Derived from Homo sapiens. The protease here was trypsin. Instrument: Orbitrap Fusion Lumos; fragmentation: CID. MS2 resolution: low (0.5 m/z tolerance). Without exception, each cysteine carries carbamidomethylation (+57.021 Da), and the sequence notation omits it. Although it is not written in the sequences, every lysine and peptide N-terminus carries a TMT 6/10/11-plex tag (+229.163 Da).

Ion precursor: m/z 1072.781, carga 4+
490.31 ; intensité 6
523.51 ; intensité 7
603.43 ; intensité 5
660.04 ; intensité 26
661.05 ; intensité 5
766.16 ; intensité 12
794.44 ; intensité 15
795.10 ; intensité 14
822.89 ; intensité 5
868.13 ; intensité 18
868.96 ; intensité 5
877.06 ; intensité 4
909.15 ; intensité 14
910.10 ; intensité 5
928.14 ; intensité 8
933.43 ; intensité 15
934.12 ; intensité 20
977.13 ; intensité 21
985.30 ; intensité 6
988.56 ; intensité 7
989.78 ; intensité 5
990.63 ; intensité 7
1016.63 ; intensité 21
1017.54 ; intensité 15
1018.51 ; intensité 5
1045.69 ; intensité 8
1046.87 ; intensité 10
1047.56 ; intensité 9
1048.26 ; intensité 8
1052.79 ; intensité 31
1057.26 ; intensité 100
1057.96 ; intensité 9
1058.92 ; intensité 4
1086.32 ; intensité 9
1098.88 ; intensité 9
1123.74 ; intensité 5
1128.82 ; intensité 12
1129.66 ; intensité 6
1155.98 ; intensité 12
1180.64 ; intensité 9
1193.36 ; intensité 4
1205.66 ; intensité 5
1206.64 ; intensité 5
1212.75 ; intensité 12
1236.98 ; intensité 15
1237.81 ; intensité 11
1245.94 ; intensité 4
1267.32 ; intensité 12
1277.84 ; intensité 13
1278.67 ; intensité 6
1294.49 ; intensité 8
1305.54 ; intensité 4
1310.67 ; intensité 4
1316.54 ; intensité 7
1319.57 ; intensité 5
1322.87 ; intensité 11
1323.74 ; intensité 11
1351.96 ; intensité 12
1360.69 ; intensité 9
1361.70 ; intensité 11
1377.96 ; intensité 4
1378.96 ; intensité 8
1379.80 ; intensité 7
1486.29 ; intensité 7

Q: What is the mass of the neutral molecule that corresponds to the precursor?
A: 4287.095 Da, the result of (m/z minus 1.00728) times 4.

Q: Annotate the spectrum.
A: 1045.69 (y6); 523.51 (y6++); 1205.66 (y7); 603.43 (y7++); 660.04 (y8++); 766.16 (y10++); 794.44 (y11++); 868.13 (y12++); 933.43 (y13++); 1128.82 (y16++); 1193.36 (y17++); 1236.98 (y18++); 1294.49 (y19++); 1322.87 (y20++); 928.14 (y21+++); 977.13 (y22+++); 1267.32 (y30+++); 490.31 (b2); 1016.63 (b7); 1360.69 (b10); 822.89 (b12++); 909.15 (b14++); 1098.88 (b17++); 1155.98 (b18++); 1277.84 (b20++); 1017.54 (b7 isotope); 1206.64 (y7 isotope)

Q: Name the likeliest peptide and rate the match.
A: LFPNSLDQTDM[Oxidation]HGDSEYNIMFGPDICGPGTKK
Match probability: 0.99
Runners-up: n/a

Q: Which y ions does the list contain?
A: y6, y7, y8, y10, y11, y12, y13, y16, y17, y18, y19, y20, y21, y22 and y30.